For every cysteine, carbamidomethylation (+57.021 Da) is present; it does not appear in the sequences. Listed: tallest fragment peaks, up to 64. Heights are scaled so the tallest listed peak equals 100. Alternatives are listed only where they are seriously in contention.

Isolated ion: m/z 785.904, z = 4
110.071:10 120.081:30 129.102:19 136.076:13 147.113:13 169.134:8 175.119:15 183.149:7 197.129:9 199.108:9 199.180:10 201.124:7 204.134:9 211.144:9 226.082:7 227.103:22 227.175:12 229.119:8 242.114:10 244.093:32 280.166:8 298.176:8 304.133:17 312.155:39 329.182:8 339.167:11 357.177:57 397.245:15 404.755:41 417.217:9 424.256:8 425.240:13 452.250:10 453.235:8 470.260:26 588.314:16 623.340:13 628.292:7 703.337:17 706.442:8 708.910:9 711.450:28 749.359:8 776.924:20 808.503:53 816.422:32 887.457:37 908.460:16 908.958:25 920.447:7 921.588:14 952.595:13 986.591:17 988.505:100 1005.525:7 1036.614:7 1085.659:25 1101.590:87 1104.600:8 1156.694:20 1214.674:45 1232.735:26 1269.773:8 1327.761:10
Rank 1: VAGEAAETDSEPEPEPTVVPVDLPPLVVQR
Conf.: 0.90
Other candidates: none found
Elemental formula: C138H222N34O49; Calculated mass: 3139.5925 Da; Cleavages seen: 8 of 29; Protein: Biogenesis of lysosome-related organelles complex 1 subunit 3 (Bloc1s3, Q5U5M8); Residues: 52-81; Protein's organism: Mus musculus; Measured neutral mass: 3139.587 Da
Assigned peaks: 175.119 y1, 280.166 internal-PTV-H2O, 298.176 internal-PTV, 312.155 internal-PVD, 329.182 a4, 339.167 b4-H2O, 357.177 b4, 397.245 internal-PTVV, 404.755 y7²⁺, 425.240 internal-PVDL, 623.340 internal-PEPTVV, 628.292 b7, 711.450 y6, 808.503 y7, 921.588 y8, 1036.614 y9, 1232.735 y11

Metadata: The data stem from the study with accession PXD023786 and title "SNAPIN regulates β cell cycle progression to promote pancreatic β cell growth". This sample is of Mus musculus origin. Experimental condition: strain: Min6; material: pancreatic beta cell line cells; treatment: anti-Flag pull-down; extract: Flag immunoprecipitation eluate. Proteolytic enzyme: trypsin. MS/MS on Orbitrap Fusion Lumos, fragmentation by HCD.